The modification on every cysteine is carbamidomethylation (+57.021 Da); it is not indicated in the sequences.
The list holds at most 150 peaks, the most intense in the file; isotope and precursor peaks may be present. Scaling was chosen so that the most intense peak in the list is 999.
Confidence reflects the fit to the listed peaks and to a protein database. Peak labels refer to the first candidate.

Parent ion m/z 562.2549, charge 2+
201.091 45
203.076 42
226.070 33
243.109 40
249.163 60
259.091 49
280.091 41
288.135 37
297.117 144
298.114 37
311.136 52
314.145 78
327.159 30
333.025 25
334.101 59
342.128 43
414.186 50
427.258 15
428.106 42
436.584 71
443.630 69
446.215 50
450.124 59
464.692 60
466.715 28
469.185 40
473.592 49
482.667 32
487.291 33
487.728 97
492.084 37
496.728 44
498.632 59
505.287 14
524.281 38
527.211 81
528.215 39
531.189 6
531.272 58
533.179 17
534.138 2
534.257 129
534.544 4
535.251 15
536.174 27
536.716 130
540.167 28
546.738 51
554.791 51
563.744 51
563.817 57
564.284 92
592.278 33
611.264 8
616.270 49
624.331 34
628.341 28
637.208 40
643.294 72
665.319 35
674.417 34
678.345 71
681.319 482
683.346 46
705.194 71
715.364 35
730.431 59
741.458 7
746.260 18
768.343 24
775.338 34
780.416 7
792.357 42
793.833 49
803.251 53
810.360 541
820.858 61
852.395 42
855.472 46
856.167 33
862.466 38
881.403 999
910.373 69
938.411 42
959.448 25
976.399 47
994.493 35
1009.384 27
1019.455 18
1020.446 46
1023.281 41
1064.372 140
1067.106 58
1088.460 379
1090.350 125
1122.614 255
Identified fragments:
534.257: y4
681.319: y5 +F
810.360: y6 +E
881.403: y7 +A
243.109: b2 +NQ
314.145: b3 +A
792.357: y6-H2O
496.728: y8-NH3++
297.117: b3-NH3
Match: NQAEFETER [firm]
PTMs: none
Theoretical neutral mass: 1122.4942 Da
Mass error: +1.0 ppm
Bond coverage: 4 of 8
Source protein: Hypothetical lipoprotein (Fjoh_0097, A5FNT5)
Protein positions: 80-88
Residues the ladder does not order: N1-Q2, E6-R9

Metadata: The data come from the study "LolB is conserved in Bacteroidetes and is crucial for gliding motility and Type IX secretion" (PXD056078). Sample source (organism): Flavobacterium johnsoniae. Membranes pelleted by ultracentrifugation, inner membrane solubilized with N-lauroylsarcosine; FASP trypsin digestion; nanoElute2 60 min gradient, C18 25 cm column; timsTOF Pro PASEF; PEAKS label-free quantification. The proteins were cleaved with trypsin. Data acquired on timsTOF Pro.